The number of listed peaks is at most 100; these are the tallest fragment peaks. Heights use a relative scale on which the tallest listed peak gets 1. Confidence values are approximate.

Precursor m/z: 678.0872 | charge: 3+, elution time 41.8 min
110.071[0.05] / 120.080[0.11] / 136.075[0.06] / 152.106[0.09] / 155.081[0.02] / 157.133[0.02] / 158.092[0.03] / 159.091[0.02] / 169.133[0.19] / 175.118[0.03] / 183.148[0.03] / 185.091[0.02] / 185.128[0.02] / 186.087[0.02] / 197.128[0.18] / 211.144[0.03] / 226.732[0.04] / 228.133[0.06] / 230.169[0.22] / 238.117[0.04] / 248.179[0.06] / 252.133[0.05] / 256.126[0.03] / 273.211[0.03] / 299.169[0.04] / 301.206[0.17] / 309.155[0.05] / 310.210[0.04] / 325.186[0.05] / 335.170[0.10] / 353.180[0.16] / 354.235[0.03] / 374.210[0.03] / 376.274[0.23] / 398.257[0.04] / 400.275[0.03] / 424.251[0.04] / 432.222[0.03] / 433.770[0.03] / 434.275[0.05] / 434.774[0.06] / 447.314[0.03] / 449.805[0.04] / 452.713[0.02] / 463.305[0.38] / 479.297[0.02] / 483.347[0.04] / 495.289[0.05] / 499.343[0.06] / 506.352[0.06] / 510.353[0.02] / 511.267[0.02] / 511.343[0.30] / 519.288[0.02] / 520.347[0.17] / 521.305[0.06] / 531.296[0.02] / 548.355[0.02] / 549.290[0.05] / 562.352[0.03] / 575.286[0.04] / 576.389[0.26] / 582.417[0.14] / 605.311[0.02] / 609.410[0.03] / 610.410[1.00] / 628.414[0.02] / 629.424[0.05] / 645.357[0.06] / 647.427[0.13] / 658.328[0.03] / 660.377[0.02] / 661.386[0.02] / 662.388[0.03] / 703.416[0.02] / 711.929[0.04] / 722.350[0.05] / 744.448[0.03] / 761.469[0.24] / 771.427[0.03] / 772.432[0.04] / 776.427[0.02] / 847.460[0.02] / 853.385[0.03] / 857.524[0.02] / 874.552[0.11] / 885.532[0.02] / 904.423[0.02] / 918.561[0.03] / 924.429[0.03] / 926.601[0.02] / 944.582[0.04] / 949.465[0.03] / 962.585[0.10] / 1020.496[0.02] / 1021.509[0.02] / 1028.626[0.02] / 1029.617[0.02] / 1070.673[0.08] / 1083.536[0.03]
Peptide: (tmt)-APLVPPGTPVINALSK(tmt) [0.99]
Molecular formula: C89[13C]8H164N20[15N]2O24
Calculated mass: 2031.2498 Da
Intensity explained: 67%
Bonds covered: 11 of 15
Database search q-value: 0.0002
Measured neutral mass: 2031.240 Da
Residues whose order the peaks leave open: P5-T8, P9-V10
Matched peaks:
155.081,internal PG
157.133,internal AL-CO
158.092,internal NA-CO
169.133,internal VP-CO
183.148,internal PL-CO
185.128,internal AL
186.087,internal NA
197.128,internal VP
211.144,internal PL
228.133,internal IN
230.169,tag ion
238.117,internal PGT-H2O
252.133,internal PPG
256.126,internal PGT
273.211,a1
299.169,internal INA
301.206,b1
310.210,internal PLV
353.180,internal PPGT
376.274,y1
398.257,b2
424.251,internal PVIN
463.305,y2
483.347,a3
495.289,internal PVINA
511.343,b3
576.389,y3
582.417,a4
610.410,b4
629.424,y4-H2O
647.427,y4
703.416,y12-NH3++
711.929,y12++
744.448,y5-NH3
761.469,y5
857.524,y6-NH3
874.552,y6
962.585,b8
1070.673,y8

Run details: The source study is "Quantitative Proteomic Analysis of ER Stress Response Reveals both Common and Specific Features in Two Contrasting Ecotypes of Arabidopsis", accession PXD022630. Taxonomy: Arabidopsis thaliana. Sample conditions: material: whole seedlings. Proteins were proteolysed with trypsin. Spectra were acquired by HCD fragmentation; the instrument was Q Exactive.